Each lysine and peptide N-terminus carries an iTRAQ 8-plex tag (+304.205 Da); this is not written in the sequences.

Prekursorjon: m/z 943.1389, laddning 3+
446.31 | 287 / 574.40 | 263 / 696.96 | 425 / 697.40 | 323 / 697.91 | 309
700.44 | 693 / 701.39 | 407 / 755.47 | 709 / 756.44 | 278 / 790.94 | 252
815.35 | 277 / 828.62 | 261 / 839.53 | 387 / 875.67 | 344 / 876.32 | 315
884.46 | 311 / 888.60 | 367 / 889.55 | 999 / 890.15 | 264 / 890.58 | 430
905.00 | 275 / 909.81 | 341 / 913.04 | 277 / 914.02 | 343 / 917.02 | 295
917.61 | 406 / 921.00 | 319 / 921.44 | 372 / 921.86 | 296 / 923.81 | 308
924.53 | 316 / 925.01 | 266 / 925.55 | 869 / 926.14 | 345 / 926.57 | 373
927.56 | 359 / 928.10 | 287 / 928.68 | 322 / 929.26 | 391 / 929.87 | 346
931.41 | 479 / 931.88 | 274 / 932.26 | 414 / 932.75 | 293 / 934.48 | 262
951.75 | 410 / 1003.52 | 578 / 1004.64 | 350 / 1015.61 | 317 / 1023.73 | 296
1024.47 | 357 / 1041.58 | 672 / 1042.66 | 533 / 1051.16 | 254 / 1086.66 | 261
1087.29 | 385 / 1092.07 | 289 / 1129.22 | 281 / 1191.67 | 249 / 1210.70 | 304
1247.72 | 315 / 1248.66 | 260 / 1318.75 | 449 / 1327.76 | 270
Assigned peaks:
446.31 → y4
574.40 → y5 +Q
889.55 → y8 +PFA
1003.52 → y9 +N
1247.72 → y11 +DE
1318.75 → y12 +A
1024.47 → b8
1210.70 → b10 +SV
755.47 → b13(2+) +SLV
790.94 → b14(2+) +A
913.04 → b16(2+) +DE
1092.07 → b19(2+) +NPF
1191.67 → b21(2+) +AQ
1004.64 → y9 isotope
1248.66 → y11 isotope
Match: VSNSGGSMSVSLVADENPFAQSALR
How sure: 90%
Next best: none close
Modifications: only the fixed ones
Chemical formula: C112[13C]7H195N34[15N]O42S
Calculated monoisotopic mass: 2826.4125 Da
Share of listed intensity explained: 25%
Backbone bonds with an ion: 9 of 24
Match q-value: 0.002
Protein: Gelsolin (Gsn, Q68FP1)
Species: Rattus norvegicus
Neutral mass: 2826.395 Da

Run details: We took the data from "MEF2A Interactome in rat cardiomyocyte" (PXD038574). Sample origin: Rattus norvegicus. Anti-Flag magnetic bead IP, acidic elution, trypsin digestion, iTRAQ 6-plex labelling, pooled, C18 desalting and high-pH reversed-phase fractionation; nano-LC C18 on Orbitrap Fusion with SPS-MS3 quantification. The protease here was trypsin. The instrument was Orbitrap Fusion, and the fragmentation method was CID. Fragment tolerance: 0.5 m/z.